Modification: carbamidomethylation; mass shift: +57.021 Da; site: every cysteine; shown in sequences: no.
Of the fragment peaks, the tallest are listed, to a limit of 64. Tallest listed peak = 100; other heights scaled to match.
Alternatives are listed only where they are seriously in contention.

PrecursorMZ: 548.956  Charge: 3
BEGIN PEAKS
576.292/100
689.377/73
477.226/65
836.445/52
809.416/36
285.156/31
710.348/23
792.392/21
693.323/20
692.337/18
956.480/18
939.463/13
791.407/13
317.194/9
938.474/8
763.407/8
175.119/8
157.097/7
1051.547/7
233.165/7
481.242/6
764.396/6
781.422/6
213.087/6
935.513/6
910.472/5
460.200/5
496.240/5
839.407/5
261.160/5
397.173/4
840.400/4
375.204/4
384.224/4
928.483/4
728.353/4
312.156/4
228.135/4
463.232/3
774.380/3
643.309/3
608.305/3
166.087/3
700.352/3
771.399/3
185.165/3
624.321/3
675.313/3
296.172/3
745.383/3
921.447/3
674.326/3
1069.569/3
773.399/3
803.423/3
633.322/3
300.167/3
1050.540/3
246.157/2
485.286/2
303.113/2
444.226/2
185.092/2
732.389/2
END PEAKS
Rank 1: QGKPSPDVFLVCAAR
How sure: near certain, 99%
Close rivals: -
Modified residues: only the fixed ones | Elemental formula: C72H117N21O21S | Monoisotopic mass: 1643.8454 Da | Share of listed intensity explained: 81% | Bonds covered: 9 of 14 | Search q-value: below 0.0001 | Protein: Pseudouridine-5'-phosphatase (g.14114, A0A1B6G3U6) | Position in protein: 41-55
Fragment annotation: 157.097 is int PS-CO, 175.119 is y1, 185.092 is int PS, 213.087 is int PD, 233.165 is int FL-CO, 246.157 is y2, 261.160 is int FL, 296.172 is b3-H2O, 300.167 is y3-NH3, 303.113 is int CAA, 312.156 is int PDV, 317.194 is y3, 397.173 is int PSPD, 444.226 is int LVCA, 460.200 is y4-NH3, 477.226 is y4, 481.242 is b5-NH3, 496.240 is int PSPDV, 576.292 is y5, 643.309 is int PSPDVF, 689.377 is y6, 692.337 is b7-H2O, 693.323 is b7-NH3, 700.352 is b13 2+, 710.348 is b7, 781.422 is a8, 791.407 is b8-H2O, 792.392 is b8-NH3, 809.416 is b8, 836.445 is y7, 935.513 is y8, 938.474 is b9-H2O, 939.463 is b9-NH3, 956.480 is b9, 1050.540 is y9, 1069.569 is b10

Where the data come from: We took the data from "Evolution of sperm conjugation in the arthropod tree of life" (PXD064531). Proteins were digested with trypsin. Tandem mass spectra were obtained on Orbitrap Fusion Lumos.